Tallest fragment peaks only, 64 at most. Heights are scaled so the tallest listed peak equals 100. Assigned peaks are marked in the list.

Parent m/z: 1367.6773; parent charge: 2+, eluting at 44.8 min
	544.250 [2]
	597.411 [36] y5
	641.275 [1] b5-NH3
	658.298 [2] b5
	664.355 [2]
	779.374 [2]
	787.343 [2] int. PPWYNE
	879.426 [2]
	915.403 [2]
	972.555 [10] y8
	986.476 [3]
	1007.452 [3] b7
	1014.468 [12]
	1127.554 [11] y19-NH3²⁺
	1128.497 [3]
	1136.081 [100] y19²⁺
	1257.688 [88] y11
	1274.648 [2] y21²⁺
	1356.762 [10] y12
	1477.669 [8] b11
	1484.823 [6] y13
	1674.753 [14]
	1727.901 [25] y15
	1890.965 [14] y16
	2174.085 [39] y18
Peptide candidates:
  WYNPPWYNEQVPSTPYDPLVLR (prob. 99%)
Modified residues: none; Molecular formula: C131H180N30O35; Theoretical neutral mass: 2733.3227 Da; Precursor error: +6.3 ppm; Intensity explained: 90%; Cleavages seen: 11 of 21; Measured neutral mass: 2733.340 Da; Stretches of unproven order: Y2-N3, N8-E9, P12-T14, P15-D17, P18-R22

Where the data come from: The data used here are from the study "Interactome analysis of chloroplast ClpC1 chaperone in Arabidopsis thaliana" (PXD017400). Biological source: Arabidopsis thaliana. Recorded for this sample: material: rosette leaf, StrepTactin affinity eluate. The digestion used trypsin. The data come from Q Exactive.